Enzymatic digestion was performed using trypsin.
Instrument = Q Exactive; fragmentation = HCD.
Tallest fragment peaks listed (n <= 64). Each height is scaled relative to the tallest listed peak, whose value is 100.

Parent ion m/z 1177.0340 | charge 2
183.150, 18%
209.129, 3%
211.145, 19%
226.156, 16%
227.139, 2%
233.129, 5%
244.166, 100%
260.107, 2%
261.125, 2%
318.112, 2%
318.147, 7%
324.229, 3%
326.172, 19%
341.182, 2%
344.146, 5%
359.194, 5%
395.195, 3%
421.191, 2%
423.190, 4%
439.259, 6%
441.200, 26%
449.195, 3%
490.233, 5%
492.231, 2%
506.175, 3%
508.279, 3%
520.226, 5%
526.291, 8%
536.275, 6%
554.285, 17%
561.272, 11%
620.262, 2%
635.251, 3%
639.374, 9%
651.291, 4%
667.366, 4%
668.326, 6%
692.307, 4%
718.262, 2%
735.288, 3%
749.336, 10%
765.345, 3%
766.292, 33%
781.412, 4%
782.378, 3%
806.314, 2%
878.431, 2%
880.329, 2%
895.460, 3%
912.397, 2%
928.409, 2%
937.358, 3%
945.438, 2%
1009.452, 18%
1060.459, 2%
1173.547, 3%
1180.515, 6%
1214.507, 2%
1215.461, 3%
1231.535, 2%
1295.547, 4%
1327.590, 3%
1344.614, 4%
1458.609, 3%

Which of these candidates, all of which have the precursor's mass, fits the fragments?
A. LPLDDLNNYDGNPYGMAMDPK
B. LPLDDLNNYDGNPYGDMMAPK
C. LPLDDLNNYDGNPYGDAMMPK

The peptide is LPLDDLNNYDGNPYGMAMDPK (A). The matched b and y ions number 20 for A, 17 for B and 17 for C.

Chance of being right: 99%
What each peak is: 183.15 is a2 | 211.15 is b2 | 226.16 is y2-H2O | 227.14 is y2-NH3 | 233.13 is int PY-CO | 244.17 is y2 | 260.11 is int GMA | 261.13 is int PY | 318.11 is int AMD | 318.15 is int PYG | 324.23 is b3 | 326.17 is int PLD | 341.18 is y3-H2O | 344.15 is int LDD | 359.19 is y3 | 439.26 is b4 | 441.20 is int PLDD | 490.23 is y4 | 520.23 is int PYGMA | 526.29 is a5 | 536.28 is b5-H2O | 554.29 is b5 | 561.27 is y5 | 639.37 is a6 | 667.37 is b6 | 668.33 is int PLDDLN | 692.31 is y6 | 749.34 is y7 | 781.41 is b7 | 878.43 is b8-NH3 | 895.46 is b8 | 912.40 is y8 | 1009.45 is y9 | 1173.55 is b10 | 1180.52 is y11 | 1295.55 is y12 | 1327.59 is b12-NH3 | 1344.61 is b12 | 1458.61 is y13